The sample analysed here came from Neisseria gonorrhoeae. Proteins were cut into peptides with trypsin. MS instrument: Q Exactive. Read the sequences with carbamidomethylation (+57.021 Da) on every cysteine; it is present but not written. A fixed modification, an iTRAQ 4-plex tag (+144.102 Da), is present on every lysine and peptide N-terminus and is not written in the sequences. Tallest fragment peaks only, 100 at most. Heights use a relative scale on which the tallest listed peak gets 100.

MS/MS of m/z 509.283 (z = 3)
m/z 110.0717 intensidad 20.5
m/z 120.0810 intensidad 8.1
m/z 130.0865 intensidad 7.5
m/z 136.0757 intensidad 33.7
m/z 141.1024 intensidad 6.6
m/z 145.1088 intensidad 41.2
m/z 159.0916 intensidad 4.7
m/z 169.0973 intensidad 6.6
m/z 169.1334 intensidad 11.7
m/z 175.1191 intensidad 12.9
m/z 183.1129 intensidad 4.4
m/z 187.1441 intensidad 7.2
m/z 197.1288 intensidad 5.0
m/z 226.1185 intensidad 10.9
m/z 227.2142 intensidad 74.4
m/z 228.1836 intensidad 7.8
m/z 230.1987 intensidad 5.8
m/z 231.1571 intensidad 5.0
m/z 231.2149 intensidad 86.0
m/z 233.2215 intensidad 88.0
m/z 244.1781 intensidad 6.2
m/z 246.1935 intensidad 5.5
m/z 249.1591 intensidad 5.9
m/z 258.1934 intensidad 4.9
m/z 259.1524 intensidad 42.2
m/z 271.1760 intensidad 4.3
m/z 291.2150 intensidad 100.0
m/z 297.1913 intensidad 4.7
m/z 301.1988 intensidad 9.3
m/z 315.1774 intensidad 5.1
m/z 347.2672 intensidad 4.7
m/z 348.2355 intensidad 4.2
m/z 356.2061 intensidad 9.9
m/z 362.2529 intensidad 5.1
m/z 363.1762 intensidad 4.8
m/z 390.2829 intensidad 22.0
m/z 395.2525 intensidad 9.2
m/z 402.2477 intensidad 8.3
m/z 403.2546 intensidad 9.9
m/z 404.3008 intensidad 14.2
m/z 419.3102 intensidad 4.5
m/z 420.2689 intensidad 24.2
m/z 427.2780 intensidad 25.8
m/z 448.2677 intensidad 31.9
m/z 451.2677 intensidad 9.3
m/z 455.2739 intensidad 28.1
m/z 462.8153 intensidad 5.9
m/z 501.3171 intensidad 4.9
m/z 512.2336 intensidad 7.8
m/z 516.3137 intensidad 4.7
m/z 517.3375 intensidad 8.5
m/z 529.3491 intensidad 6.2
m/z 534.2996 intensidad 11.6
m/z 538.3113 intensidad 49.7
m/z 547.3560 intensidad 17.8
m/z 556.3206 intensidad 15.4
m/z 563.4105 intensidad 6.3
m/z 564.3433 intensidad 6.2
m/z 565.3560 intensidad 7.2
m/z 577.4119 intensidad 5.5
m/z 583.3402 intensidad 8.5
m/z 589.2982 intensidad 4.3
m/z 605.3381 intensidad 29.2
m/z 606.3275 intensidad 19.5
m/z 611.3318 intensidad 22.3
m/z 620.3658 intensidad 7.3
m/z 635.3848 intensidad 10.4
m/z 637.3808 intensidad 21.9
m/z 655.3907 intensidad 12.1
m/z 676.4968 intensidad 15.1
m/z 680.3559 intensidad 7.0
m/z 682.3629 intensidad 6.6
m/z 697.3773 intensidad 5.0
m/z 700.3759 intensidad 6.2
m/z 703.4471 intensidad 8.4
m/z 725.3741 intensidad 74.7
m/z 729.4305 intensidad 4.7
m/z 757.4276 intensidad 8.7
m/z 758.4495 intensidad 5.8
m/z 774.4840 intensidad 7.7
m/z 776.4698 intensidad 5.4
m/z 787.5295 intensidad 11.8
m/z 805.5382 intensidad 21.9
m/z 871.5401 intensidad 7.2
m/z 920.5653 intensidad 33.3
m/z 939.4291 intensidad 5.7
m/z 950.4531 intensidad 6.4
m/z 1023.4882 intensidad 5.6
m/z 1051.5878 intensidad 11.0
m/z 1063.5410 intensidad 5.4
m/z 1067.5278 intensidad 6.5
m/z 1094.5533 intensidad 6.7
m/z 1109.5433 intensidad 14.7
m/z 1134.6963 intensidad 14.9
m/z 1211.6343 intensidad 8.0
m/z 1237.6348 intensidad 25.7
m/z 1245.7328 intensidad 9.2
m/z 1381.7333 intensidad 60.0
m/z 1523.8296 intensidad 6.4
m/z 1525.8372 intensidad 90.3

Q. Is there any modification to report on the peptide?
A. No, nothing to report.

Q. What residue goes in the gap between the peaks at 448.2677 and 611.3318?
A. The gap amounts to 163.0641; the matching residue is tyrosine (Y) at residue mass 163.0633.

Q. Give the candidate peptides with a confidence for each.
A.
- VGFYNPVANEK, probability 0.90

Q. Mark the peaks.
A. y_1 at 291.2150 | b_5 at 725.3741 | intact tag at 145.1088 | immonium Y at 136.0757 | b_3 at 448.2677 | y_4 at 605.3381 | a_3 at 420.2689 | b_4 at 611.3318 | y_3 at 534.2996 | b_2 at 301.1988 | a_4 at 583.3402 | y_2-18 at 402.2477 | immonium F at 120.0810 | b_1 at 244.1781 | a_5 at 697.3773
Another precursor seems to contribute: LHPQHPNM[+15.9949]DYALYLR/4 at m/z 507.76, with y_1 at 175.1191 | b_2 at 395.2525 | y_3 at 451.2677 | b_4 at 620.3658 | y_5 at 635.3848 | b_5 at 757.4276